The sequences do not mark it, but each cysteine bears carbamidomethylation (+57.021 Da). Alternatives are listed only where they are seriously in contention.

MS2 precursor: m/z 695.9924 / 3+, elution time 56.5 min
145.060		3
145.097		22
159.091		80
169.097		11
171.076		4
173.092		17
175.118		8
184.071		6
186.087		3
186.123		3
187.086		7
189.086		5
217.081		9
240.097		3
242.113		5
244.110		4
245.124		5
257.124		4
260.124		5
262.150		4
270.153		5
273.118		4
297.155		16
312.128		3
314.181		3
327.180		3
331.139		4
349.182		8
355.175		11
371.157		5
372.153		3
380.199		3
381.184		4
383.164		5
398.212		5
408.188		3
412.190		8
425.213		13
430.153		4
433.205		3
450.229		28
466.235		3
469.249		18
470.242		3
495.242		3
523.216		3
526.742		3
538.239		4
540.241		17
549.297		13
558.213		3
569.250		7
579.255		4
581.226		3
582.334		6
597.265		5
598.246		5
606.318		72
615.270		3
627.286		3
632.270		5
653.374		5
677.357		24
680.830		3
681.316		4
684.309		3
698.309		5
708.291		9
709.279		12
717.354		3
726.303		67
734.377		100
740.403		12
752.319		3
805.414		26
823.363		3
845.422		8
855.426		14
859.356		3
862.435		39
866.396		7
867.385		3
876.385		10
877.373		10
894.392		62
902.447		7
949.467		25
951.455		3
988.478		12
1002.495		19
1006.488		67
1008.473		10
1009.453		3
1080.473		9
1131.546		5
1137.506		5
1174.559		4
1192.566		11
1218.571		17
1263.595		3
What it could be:
- PAQQDGEPAWGSGAGAGVTSSR [secure, 99%]
Modified residues: none
Elemental formula: C86H132N28O33
Calculated mass: 2084.9512 Da
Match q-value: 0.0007
Species: Mus musculus
Labelled peaks: internal GS = 145.060, immonium W = 159.091, b2 = 169.097, internal TS-H2O = 171.076, y1 = 175.118, internal GAG = 186.087, internal TS = 189.086, y2-NH3 = 245.124, internal QQ = 257.124, y2 = 262.150, internal GSGA = 273.118, b3 = 297.155, internal WGS = 331.139, y3 = 349.182, internal PAW = 355.175, internal QQD = 372.153, b4-NH3 = 408.188, b4 = 425.213, internal QDGE = 430.153, y4-NH3 = 433.205, y4 = 450.229, y11-H2O^2+ = 466.235, b5-NH3 = 523.216, b5 = 540.241, y5 = 549.297, b6-H2O = 579.255, b6 = 597.265, y6 = 606.318, y7 = 677.357, y15^2+ = 680.830, a7 = 698.309, b7-H2O = 708.291, b7-NH3 = 709.279, y8-NH3 = 717.354, b7 = 726.303, y8 = 734.377, y9 = 805.414, b8 = 823.363, y10 = 862.435, a9 = 866.396, b9-H2O = 876.385, b9-NH3 = 877.373, b9 = 894.392, y11 = 949.467, y12-H2O = 988.478, y12 = 1006.488, b10 = 1080.473, y13-H2O = 1174.559, y13 = 1192.566, y14 = 1263.595

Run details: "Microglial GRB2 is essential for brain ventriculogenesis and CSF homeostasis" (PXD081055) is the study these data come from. The origin of the sample is Mus musculus. Sample conditions: material: whole brain; genotype: wild type (Grb2 fl/fl control). Proteins were proteolysed with trypsin. Mass spectrometer: Q Exactive Plus. Fragmentation method: HCD.